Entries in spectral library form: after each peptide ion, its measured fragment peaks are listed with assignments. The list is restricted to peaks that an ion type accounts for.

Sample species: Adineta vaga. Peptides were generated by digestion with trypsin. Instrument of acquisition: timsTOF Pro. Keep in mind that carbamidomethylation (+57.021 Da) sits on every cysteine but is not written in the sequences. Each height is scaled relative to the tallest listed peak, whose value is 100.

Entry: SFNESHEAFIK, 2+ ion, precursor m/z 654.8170
207.1149;5.9 = a2+,
407.2694;4.7 = y3+,
425.1797;4.2 = internal SHEA,
478.2983;4.0 = y4+,
528.7559;5.9 = y9-H2O++,
602.7925;7.2 = y10-NH3++,
607.3501;11.4 = y5+,
684.2745;3.4 = b6-H2O+,
744.4042;16.7 = y6+,
831.3257;17.3 = b7+,
831.4377;34.4 = y7+,
874.3723;4.3 = a8+,
902.3631;21.9 = b8+,
943.4697;5.4 = y8-NH3+,
960.4753;12.7 = y8+,
1021.4359;11.2 = a9+,
1031.4091;7.1 = b9-H2O+,
1049.4419;27.7 = b9+,
1056.5073;9.1 = y9-H2O+,
1074.5258;19.1 = y9+,
1221.5938;15.0 = y10+,
1308.6255;100.0 = p+
Confidence: 99%

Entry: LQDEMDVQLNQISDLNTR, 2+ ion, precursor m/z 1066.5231
276.1669;1.0 = y2+,
357.1772;1.6 = b3+,
390.2100;4.0 = y3+,
486.2190;2.8 = b4+,
491.1449;1.0 = internal DEMD,
503.2950;3.8 = y4+,
617.2614;3.2 = b5+,
618.3198;3.9 = y5+,
705.3534;18.6 = y6+,
714.2736;1.6 = b6-H2O+,
732.2888;5.3 = b6+,
803.3611;2.0 = a7+,
813.3395;2.6 = b7-H2O+,
818.4379;7.5 = y7+,
831.3549;8.8 = b7+,
946.4963;5.0 = y8+,
959.4131;5.0 = b8+,
1043.5106;1.3 = y9-NH3+,
1054.4817;1.8 = b9-H2O+,
1060.5386;10.0 = y9+,
1072.4972;5.0 = b9+,
1173.6218;6.6 = y10+,
1186.5381;1.5 = b10+,
1301.6804;7.3 = y11+,
1314.5952;1.6 = b11+,
1400.7494;1.7 = y12+,
1427.6854;2.3 = b12+,
1515.7800;1.4 = y13+,
1646.8212;1.2 = y14+,
2018.9479;1.7 = y17+,
2132.0281;100.0 = p+
Confidence: 99%